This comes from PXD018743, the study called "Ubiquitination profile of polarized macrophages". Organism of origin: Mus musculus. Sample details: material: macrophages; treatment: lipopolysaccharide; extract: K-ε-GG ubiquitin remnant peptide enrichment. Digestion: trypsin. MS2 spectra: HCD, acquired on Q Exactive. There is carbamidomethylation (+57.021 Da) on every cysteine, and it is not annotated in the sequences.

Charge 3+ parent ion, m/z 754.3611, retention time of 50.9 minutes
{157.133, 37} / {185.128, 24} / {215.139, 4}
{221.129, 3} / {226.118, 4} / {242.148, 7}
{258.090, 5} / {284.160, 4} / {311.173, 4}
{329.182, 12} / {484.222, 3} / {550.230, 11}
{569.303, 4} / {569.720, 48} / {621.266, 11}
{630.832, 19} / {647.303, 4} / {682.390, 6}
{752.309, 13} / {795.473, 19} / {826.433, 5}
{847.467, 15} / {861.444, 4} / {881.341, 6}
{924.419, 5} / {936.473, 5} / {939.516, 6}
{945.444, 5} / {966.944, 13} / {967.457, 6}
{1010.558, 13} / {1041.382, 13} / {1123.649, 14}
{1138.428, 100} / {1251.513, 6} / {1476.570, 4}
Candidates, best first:
  ALGSPTK(+114.04)QLLPCEMACNEK (confident)
Modifications: a diglycine remnant of ubiquitin on K7 | Elemental formula: C93H157N27O32S3 | Mass error: -1.6 ppm | Matched intensity: 79% | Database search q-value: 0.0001 | Species: Mus musculus | Stretches of unproven order: A1-L2, P5-L9, C16-K19
Peak assignments: 550.230 is y4 | 621.266 is y5 | 752.309 is y6 | 881.341 is y7 | 1041.382 is y8 | 1138.428 is y9 | 569.720 is y9^2 | 1251.513 is y10 | 966.944 is y15^2 | 185.128 is b2 | 242.148 is b3 | 329.182 is b4 | 1010.558 is b9 | 1123.649 is b10 | 311.173 is b4-18 | 157.133 is a2 | 258.090 is int PC | 569.303 is int PTK(+114.04)Q | 682.390 is int PTK(+114.04)QL | 795.473 is int PTK(+114.04)QLL